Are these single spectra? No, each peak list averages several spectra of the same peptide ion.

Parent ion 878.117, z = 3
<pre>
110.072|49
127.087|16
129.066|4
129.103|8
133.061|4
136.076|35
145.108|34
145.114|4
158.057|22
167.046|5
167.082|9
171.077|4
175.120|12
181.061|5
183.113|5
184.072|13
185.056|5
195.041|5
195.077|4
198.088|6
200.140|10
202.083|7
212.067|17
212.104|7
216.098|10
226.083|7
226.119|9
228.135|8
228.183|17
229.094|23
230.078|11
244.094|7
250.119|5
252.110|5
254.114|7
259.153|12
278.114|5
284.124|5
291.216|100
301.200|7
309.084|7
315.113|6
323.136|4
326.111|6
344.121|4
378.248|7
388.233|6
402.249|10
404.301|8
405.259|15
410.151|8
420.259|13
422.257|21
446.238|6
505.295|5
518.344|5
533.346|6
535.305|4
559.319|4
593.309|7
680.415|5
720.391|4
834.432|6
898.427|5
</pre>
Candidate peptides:
1. [iTRAQ4plex]-IK[iTRAQ4plex]DDVDNNHMSDTNLLNNK[iTRAQ4plex] (low, 60%)
2. something else (low, 40%)
Peak assignments:
<pre>
110.072|49 = immonium H
127.087|16 = unassigned
129.066|4 = unassigned
129.103|8 = unassigned
133.061|4 = unassigned
136.076|35 = unassigned
145.108|34 = intact tag
145.114|4 = unassigned
158.057|22 = unassigned
167.046|5 = unassigned
167.082|9 = unassigned
171.077|4 = unassigned
175.120|12 = unassigned
181.061|5 = unassigned
183.113|5 = unassigned
184.072|13 = unassigned
185.056|5 = unassigned
195.041|5 = unassigned
195.077|4 = unassigned
198.088|6 = unassigned
200.140|10 = unassigned
202.083|7 = unassigned
212.067|17 = unassigned
212.104|7 = unassigned
216.098|10 = unassigned
226.083|7 = unassigned
226.119|9 = unassigned
228.135|8 = unassigned
228.183|17 = unassigned
229.094|23 = unassigned
230.078|11 = unassigned
244.094|7 = unassigned
250.119|5 = unassigned
252.110|5 = unassigned
254.114|7 = unassigned
259.153|12 = unassigned
278.114|5 = unassigned
284.124|5 = unassigned
291.216|100 = y(1)
301.200|7 = unassigned
309.084|7 = unassigned
315.113|6 = unassigned
323.136|4 = unassigned
326.111|6 = unassigned
344.121|4 = int DNN
378.248|7 = unassigned
388.233|6 = y(2)-NH3
402.249|10 = unassigned
404.301|8 = unassigned
405.259|15 = y(2)
410.151|8 = unassigned
420.259|13 = unassigned
422.257|21 = unassigned
446.238|6 = unassigned
505.295|5 = unassigned
518.344|5 = unassigned
533.346|6 = unassigned
535.305|4 = unassigned
559.319|4 = unassigned
593.309|7 = b(8)-NH3^2+
680.415|5 = unassigned
720.391|4 = unassigned
834.432|6 = unassigned
898.427|5 = unassigned
</pre>

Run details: The sample was sourced from Plasmodium falciparum. Fragmentation was done with HCD.